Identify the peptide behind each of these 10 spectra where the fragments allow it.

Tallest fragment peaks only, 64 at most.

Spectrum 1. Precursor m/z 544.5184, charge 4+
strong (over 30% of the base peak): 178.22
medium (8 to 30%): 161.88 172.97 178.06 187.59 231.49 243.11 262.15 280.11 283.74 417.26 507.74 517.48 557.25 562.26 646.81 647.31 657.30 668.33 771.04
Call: no reliable match
Measured neutral mass: 2174.044 Da

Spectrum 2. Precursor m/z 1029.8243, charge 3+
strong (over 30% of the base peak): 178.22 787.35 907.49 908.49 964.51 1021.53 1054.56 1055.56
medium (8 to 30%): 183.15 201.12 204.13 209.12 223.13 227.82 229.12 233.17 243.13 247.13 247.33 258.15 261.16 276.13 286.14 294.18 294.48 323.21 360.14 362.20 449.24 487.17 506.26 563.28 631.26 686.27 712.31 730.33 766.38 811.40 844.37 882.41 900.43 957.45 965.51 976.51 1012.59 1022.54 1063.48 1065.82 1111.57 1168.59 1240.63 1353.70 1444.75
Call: unknown
Measured neutral mass: 3086.451 Da

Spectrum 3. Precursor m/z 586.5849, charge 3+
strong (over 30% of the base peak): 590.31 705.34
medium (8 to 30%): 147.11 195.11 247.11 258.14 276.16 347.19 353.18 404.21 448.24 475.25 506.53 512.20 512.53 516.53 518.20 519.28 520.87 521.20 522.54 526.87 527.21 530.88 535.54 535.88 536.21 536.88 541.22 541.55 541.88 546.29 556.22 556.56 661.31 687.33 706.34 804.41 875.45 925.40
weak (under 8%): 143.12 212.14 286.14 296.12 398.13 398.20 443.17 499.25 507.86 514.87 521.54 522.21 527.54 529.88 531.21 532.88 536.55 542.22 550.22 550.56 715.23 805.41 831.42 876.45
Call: unknown
Measured neutral mass: 1756.733 Da

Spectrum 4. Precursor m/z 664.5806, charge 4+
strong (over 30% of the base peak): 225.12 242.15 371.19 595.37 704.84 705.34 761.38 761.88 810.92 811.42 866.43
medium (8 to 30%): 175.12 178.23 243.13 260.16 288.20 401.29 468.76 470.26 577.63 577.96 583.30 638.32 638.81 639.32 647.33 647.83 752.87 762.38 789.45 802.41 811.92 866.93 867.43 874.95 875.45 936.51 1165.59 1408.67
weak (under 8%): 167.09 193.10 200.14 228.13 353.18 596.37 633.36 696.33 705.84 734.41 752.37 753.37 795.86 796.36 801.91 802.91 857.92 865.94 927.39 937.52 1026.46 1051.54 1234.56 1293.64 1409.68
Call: no reliable match
Measured neutral mass: 2654.293 Da

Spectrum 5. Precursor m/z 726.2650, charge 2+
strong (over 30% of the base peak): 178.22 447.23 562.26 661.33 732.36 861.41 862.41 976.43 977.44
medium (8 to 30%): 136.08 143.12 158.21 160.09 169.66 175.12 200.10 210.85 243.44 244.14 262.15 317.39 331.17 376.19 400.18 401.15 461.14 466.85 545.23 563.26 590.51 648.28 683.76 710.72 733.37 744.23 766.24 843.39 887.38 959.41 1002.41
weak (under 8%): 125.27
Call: unknown
Measured neutral mass: 1450.515 Da

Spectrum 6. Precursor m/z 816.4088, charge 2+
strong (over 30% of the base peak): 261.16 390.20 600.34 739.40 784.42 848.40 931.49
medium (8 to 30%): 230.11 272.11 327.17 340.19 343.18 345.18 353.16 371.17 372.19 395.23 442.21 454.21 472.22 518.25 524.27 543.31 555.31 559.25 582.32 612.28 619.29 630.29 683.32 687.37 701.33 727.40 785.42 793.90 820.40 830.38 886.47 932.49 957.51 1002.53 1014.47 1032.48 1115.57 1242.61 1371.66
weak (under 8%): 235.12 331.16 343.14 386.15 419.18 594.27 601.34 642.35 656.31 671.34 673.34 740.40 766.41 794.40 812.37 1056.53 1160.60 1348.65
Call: N[+0.9840]IY[+79.9663]KTFN[+0.9840]PVVINK
ID confidence: 85%
Close rivals: N[+0.9840]IY[+79.9663]KTFNPVVIN[+0.9840]K, 5%; N[+0.9840]IY[+79.9663]KTFPN[+0.9840]VVINK, 5%
Explained intensity: 45%
Measured neutral mass: 1630.803 Da
Fragment annotation (best match): 261.16 = y2 | 784.42 = y7 | 931.49 = y8 | 1032.48 = y9 | 1160.60 = y10 | 472.22 = b3 | 600.34 = b4 | 701.33 = b5 | 848.40 = b6 | 1371.66 = b11 | 555.31 = y5-NH3 | 766.41 = y7-H2O | 454.21 = b3-H2O | 582.32 = b4-H2O | 683.32 = b5-H2O | 830.38 = b6-H2O | 673.34 = a5 | 820.40 = a6 | 601.34 = b4+i | 785.42 = y7+i | 932.49 = y8+i

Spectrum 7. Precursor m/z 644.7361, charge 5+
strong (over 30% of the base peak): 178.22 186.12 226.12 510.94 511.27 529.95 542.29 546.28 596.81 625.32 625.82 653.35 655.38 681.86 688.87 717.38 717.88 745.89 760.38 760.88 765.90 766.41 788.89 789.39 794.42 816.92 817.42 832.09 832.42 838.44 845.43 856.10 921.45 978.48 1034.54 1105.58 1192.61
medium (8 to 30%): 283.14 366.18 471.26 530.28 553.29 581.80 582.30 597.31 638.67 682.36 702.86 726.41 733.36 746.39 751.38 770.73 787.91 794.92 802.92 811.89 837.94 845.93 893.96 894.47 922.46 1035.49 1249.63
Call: none found
Measured neutral mass: 3218.644 Da

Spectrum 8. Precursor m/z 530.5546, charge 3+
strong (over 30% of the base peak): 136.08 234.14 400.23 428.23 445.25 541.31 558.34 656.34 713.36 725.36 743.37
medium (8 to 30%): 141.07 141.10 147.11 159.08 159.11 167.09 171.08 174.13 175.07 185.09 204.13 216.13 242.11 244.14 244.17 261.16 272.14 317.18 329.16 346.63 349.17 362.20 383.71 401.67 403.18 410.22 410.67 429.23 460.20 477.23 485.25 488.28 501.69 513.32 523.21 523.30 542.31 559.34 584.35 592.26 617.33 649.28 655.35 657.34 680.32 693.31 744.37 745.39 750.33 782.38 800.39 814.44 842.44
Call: NQ[+0.9840]LN[+0.9840]S[+79.9663]DSILNM[+15.9949]DK
ID confidence: 20%
Close rivals: N[+0.9840]QLN[+0.9840]SDS[+79.9663]ILNM[+15.9949]DK, 20%; N[+0.9840]Q[+0.9840]LNS[+79.9663]DSILNM[+15.9949]DK, 15%; N[+0.9840]QLN[+0.9840]S[+79.9663]DSILNM[+15.9949]DK, 10%
Too few site-determining ions to place the modification firmly.
Measured neutral mass: 1588.642 Da
Fragment annotation (best match): 147.11 = y1 | 523.30 = y4 | 617.33 = y10^2 | 244.14 = b2 | 541.31 = b5-H3PO4 | 743.37 = b7-H3PO4 | 485.25 = b9-H3PO4^2 | 713.36 = b12-H2O^2 | 216.13 = a2 | 744.37 = b7-H3PO4+i

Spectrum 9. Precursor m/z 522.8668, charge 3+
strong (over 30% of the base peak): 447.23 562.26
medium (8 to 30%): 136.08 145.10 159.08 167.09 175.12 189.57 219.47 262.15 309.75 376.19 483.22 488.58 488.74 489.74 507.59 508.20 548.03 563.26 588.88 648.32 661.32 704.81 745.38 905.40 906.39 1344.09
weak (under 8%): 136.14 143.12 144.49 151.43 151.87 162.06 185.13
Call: LN[+0.9840]VDNS[+79.9663]NT[+79.9663]TANN[+0.9840]K
ID confidence: 35%
Close rivals: LNVDNS[+79.9663]NT[+79.9663]TANN[+0.9840]K with an M+1 precursor, 30%; LNVDN[+0.9840]S[+79.9663]NT[+79.9663]TANN[+0.9840]K, 20%; LNVDNS[+79.9663]N[+0.9840]T[+79.9663]TANN[+0.9840]K, 10%
Measured neutral mass: 1565.579 Da
Fragment annotation (best match): 262.15 = y2 | 376.19 = y3 | 447.23 = y4 | 548.03 = y5 | 562.26 = y9^2 | 745.38 = y7-H3PO4

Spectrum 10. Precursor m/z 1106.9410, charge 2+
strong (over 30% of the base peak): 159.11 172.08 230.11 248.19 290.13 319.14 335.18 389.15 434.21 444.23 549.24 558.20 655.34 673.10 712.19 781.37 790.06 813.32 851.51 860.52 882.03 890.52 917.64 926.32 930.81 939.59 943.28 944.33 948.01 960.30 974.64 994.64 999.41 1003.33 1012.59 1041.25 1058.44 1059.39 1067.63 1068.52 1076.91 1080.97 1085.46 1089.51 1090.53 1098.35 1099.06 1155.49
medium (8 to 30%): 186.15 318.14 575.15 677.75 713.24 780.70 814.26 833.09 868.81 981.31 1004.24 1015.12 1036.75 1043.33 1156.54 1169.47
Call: Q[+0.9840]Y[+79.9663]ANDNGVDGVWTYDDATK
ID confidence: 50%
Close rivals: QY[+79.9663]ANDN[+0.9840]GVDGVWTYDDATK, 35%; QY[+79.9663]AN[+0.9840]DNGVDGVWTYDDATK, 10%
Too few site-determining ions to place the modification firmly.
Measured neutral mass: 2211.867 Da
Fragment annotation (best match): 248.19 = y2 | 319.14 = y3 | 434.21 = y4 | 549.24 = y5 | 712.19 = y6 | 813.32 = y7 | 999.41 = y8 | 1155.49 = y10 | 558.20 = b4 | 673.10 = b5 | 943.28 = b8 | 981.31 = y8-H2O | 159.11 = imm. W | 814.26 = y7+i | 944.33 = b8+i | 1156.54 = y10+i

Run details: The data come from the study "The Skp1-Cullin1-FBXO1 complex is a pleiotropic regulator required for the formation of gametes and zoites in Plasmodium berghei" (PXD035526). Biological source: Plasmodium berghei anka. The study examines the role of the SKP1/Cullin1/FBXO1 E3 ubiquitin ligase complex across Plasmodium berghei development. These runs are anti-HA co-immunoprecipitations of HA-tagged complex components (for example RBX1, SKP1, FBXO1, FBXL2, CDPK1) from purified gametocytes or ookinetes, compared with untagged wild-type controls, to identify interacting proteins. Fragment masses are of low resolution, good to about 0.5 m/z.